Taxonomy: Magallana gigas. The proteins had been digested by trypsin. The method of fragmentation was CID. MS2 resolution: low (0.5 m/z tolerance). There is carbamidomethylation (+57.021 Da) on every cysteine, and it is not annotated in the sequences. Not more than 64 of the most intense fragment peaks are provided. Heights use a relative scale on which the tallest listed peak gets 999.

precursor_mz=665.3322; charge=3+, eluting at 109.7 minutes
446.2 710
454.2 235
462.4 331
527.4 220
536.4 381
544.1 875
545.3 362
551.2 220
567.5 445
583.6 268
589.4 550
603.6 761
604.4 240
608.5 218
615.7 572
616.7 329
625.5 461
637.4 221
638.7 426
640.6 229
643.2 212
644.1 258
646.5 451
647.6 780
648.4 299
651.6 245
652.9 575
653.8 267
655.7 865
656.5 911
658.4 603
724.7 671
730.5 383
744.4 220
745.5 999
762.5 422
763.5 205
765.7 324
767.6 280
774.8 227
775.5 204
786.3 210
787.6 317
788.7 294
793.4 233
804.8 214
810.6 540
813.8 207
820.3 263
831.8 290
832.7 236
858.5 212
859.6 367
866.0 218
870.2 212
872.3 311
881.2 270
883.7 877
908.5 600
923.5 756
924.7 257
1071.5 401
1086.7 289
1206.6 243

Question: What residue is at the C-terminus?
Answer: Lysine (K).

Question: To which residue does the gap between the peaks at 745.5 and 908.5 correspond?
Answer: gap=163.0; residue=tyrosine (Y); residue mass=163.1

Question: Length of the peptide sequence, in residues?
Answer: Residues: 17.

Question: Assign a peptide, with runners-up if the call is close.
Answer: DLKPENLLYYSPDPDSK [near certain, 99%]

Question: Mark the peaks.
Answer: 446.2 y4, 462.4 b8²⁺, 527.4 y9-H2O²⁺, 536.4 y9²⁺, 544.1 b9²⁺, 589.4 y15³⁺, 625.5 b10²⁺, 640.6 y11-H2O²⁺, 658.4 y6, 745.5 y7, 793.4 b7-NH3, 810.6 b7 or y14-H2O²⁺, 881.2 b15²⁺, 883.7 y15²⁺, 908.5 y8, 923.5 b8, 1071.5 y9, 1086.7 b9